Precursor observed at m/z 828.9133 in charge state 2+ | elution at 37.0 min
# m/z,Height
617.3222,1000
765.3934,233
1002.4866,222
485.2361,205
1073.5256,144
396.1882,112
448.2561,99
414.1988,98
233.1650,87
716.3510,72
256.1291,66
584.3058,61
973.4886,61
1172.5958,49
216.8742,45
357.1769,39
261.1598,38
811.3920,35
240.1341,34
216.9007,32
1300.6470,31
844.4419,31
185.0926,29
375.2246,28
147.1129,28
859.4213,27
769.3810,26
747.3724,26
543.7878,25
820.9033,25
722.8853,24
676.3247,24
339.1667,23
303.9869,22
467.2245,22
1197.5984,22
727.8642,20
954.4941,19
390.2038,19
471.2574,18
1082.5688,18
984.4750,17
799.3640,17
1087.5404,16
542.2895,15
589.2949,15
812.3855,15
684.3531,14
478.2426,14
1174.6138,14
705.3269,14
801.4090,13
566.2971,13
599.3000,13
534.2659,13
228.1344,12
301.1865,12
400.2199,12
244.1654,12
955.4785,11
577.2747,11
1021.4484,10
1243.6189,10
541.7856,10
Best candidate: [+42.0106]-AAATGAVAPSAASGQAEGK, 99%
PTMs: acetylation on the N-terminus | Formula: C68H113N21O27 | Mass error: +0.3 ppm | Order not shown by the fragments: A1-A2, P9-A11, G14-G18
Ion assignments: 1002.4866: y11, 485.2361: b6, 1073.5256: y12, 396.1882: b5-H2O, 414.1988: b5, 256.1291: b3, 584.3058: b7, 1172.5958: y13, 357.1769: b4, 1300.6470: y15, 185.0926: b2, 147.1129: y1, 747.3724: y8, 676.3247: y7, 339.1667: b4-H2O, 467.2245: b6-H2O, 727.8642: y17-H2O++, 984.4750: y11-H2O, 589.2949: y6, 566.2971: b7-H2O, 228.1344: a3, 1243.6189: y14

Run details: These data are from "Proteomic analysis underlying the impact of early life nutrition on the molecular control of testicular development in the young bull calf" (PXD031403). The sample originates from Bos taurus. The proteins were cleaved with trypsin. Fragmentation: HCD; instrument: Q Exactive.